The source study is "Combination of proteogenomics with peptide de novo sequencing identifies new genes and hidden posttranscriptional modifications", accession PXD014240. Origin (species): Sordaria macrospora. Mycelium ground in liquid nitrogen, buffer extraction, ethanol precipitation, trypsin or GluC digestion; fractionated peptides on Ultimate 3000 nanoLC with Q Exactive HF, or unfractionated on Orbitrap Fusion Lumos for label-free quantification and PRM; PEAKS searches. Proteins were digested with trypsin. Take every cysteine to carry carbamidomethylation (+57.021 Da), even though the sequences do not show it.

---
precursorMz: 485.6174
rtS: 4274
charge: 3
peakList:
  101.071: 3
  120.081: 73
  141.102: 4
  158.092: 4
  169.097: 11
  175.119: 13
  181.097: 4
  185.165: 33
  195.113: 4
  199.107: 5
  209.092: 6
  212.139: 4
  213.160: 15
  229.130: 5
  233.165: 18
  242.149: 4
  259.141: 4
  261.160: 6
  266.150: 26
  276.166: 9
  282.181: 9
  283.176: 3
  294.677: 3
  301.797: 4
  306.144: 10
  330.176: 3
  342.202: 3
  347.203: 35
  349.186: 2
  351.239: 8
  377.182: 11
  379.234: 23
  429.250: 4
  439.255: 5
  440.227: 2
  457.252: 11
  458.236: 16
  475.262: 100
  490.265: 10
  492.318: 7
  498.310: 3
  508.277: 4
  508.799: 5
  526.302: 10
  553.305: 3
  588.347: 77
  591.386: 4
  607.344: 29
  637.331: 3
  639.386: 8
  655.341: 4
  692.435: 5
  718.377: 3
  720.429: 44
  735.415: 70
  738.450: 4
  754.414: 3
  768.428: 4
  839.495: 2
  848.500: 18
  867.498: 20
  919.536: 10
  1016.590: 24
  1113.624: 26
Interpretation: IVEPPALFIQATR [99%]
Modifications: none | Formula: C68H111N17O18 | Share of listed intensity explained: 85% | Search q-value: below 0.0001
Peak identities:
imm. Q 101.071
imm. F 120.081
int. PA-CO 141.102
y1-NH3 158.092
int. PA 169.097
y1 175.119
a2 185.165
int. PP 195.113
b2 213.160
y4-H2O 2+ 229.130
int. LF-CO 233.165
int. IQ 242.149
y2-NH3 259.141
int. LF 261.160
int. PPA 266.150
y2 276.166
int. PAL 282.181
y5 2+ 294.677
y3-NH3 330.176
b3 342.202
y3 347.203
int. PPAL 379.234
int. PALF 429.250
b4 439.255
y4-H2O 457.252
y4-NH3 458.236
y4 475.262
y9 2+ 508.799
int. PPALF 526.302
y5 588.347
b6 607.344
int. PPALFI 639.386
a7 692.435
b7 720.429
y6 735.415
y7 848.500
b8 867.498
y8 919.536
y9 1016.590